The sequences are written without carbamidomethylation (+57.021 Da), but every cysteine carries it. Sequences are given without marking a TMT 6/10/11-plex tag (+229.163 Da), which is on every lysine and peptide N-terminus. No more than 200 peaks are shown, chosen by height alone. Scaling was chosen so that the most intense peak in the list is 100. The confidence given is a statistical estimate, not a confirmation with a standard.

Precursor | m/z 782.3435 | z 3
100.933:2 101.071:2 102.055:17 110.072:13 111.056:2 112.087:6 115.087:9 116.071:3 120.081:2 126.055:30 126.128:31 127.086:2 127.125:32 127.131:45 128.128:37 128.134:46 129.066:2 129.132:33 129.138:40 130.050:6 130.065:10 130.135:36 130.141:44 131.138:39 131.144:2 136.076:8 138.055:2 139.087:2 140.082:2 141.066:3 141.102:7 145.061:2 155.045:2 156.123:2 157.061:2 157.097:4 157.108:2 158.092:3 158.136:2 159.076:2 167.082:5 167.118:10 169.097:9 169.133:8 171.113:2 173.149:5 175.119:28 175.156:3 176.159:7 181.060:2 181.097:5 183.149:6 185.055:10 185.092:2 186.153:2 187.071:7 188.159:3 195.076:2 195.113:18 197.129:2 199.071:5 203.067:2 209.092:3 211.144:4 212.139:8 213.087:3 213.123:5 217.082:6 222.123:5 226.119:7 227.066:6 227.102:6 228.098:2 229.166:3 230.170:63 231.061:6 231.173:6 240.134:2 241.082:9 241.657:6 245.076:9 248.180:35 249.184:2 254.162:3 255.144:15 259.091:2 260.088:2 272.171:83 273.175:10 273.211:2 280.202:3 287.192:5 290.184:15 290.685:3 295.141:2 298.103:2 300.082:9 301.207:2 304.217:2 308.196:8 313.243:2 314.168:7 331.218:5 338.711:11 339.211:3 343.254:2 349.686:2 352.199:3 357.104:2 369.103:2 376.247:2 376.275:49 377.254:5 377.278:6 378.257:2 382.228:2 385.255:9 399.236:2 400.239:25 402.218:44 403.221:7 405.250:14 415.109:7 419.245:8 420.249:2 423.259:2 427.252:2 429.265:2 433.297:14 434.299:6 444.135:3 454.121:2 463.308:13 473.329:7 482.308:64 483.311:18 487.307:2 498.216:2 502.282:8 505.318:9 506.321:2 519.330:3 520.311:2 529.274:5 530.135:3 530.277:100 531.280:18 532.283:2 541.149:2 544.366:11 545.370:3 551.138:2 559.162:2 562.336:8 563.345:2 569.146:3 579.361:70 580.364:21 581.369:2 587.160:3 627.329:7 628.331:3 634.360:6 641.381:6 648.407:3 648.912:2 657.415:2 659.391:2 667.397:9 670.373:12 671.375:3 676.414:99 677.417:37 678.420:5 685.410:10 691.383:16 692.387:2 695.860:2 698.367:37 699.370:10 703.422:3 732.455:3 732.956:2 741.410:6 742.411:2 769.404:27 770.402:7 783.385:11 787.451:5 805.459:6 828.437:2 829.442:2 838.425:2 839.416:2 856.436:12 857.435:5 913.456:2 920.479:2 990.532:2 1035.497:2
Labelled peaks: 101.071: imm. Q, 102.055: imm. E, 112.087: imm. R-NH3, 126.128: tag reporter, 127.125: tag reporter, 127.131: tag reporter, 128.128: tag reporter, 128.134: tag reporter, 129.132: tag reporter, 129.138: tag reporter, 130.135: tag reporter, 130.141: tag reporter, 131.138: tag reporter, 131.144: tag reporter, 141.066: internal AS-H2O, 141.102: internal PA-CO, 145.061: internal SG, 157.108: y1-H2O, 158.092: y1-NH3, 159.076: internal AS, 167.118: internal PP-CO, 169.097: internal PA, 175.119: y1, 183.149: internal PL-CO, 195.113: internal PP, 203.067: internal DD-CO, 209.092: internal EP-H2O, 211.144: internal PL, 217.082: internal DE-CO, 226.119: internal QP, 227.066: internal DE-H2O, 227.102: internal EP, 230.170: whole tag, 231.061: internal DD, 231.173: whole tag 13C, 240.134: internal PAA, 241.657: y4++, 245.076: internal DE, 254.162: y2-H2O, 255.144: y2-NH3, 260.088: internal SGD, 272.171: y2, 273.175: y2 13C, 287.192: b1, 290.184: y5++, 290.685: y5++ 13C, 308.196: internal PPL, 338.711: y6++, 339.211: y6++ 13C, 385.255: y3, 402.218: b2, 403.221: b2 13C, 405.250: internal PPPL, 482.308: y4, 483.311: y4 13C, 502.282: a3, 530.277: b3, 531.280: b3 13C, 532.283: b3 13C2, 562.336: y5-NH3, 563.345: y5-NH3 13C, 579.361: y5, 580.364: y5 13C, 581.369: y5 13C2, 627.329: b4, 628.331: b4 13C, 659.391: y6-NH3, 670.373: a5, 671.375: a5 13C, 676.414: y6, 677.417: y6 13C, 678.420: y6 13C2, 698.367: b5, 699.370: b5 13C, 741.410: a6, 742.411: a6 13C, 769.404: b6, 770.402: b6 13C, 787.451: y7-H2O, 805.459: y7, 828.437: a7, 829.442: a7 13C, 838.425: b7-H2O, 839.416: b7-NH3, 856.436: b7, 857.435: b7 13C, 913.456: b8, 920.479: y8
Proposed peptide: GDQPAASGDS(+79.97)DDDEPPPLPR - 0.85; alternatively GDQPAAS(+79.97)GDSDDDEPPPLPR - 0.10
Modifications: phosphorylation on S10; Elemental formula: C91[13C]4H147N25[15N]O41P; Calculated mass: 2344.0059 Da; Error: +1.2 ppm; Bonds covered: 16 of 19; Observed mass: 2344.009 Da; Order not shown by the fragments: D9-D12

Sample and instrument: The analysed material came from Homo sapiens. Sample conditions: strain: MCF-7; material: cells; mixed conditions: estrogen; estrogen plus rapamycin. Tandem mass spectra were obtained on Q Exactive.